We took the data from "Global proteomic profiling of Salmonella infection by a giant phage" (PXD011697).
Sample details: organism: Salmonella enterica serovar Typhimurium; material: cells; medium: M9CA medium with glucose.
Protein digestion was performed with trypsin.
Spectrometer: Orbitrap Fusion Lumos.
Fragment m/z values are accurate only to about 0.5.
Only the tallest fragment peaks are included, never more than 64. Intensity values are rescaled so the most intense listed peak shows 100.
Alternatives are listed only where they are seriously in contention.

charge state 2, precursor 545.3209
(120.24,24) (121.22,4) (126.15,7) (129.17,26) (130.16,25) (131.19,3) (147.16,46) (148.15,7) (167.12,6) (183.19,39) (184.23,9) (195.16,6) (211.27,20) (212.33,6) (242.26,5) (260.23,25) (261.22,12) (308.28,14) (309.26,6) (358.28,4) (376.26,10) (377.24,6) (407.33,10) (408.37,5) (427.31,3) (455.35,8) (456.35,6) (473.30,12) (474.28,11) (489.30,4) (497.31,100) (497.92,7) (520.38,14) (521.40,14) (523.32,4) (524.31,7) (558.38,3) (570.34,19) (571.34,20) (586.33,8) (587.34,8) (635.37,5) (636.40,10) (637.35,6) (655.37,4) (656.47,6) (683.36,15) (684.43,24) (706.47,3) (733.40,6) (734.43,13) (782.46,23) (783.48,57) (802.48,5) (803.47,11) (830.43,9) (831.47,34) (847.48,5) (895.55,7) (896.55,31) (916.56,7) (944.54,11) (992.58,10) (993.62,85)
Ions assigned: y1+ at 147.16, y1-H2O+ at 129.17, y2+ at 260.23, F immonium at 120.24, y6+ at 782.46, b5+ at 570.34, b6+ at 683.36, b3+ at 308.28, y4+ at 520.38, y8+ at 992.58, y3+ at 407.33, b7+ at 830.43, b4+ at 455.35, y7+ at 895.55, b2+ at 195.16, a2+ at 167.12, y5+ at 635.37, y2-H2O+ at 242.26, a7+ at 802.48, a6+ at 655.37, a4+ at 427.31
Rank 1: PPIFDLFLK, toss-up; alternatively PPLFDLFLK, toss-up
Observed mass: 1088.627 Da